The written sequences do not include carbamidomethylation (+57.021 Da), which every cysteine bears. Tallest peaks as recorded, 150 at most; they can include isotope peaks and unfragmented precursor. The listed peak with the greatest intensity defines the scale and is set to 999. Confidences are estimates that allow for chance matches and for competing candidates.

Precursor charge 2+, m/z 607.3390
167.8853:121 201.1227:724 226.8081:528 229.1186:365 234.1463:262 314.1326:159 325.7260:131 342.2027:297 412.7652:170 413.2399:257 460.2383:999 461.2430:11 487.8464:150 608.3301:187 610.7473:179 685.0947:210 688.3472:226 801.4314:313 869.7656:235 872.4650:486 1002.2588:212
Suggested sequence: DIIALLDPESK
ID confidence: confident
PTMs: none | Formula: C54H92N12O19 | Calculated mass: 1212.6602 Da | Mass error: +2.7 ppm | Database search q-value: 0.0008
What each peak is: a2 = 201.1227; b2 = 229.1186; y2 = 234.1463; internal PES = 314.1326; b3 = 342.2027; b4 = 413.2399; y4 = 460.2383; y4 13C = 461.2430; y6 = 688.3472; y7 = 801.4314; y8 = 872.4650

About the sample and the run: The digesting enzyme was trypsin. Measured on Orbitrap Exploris 240.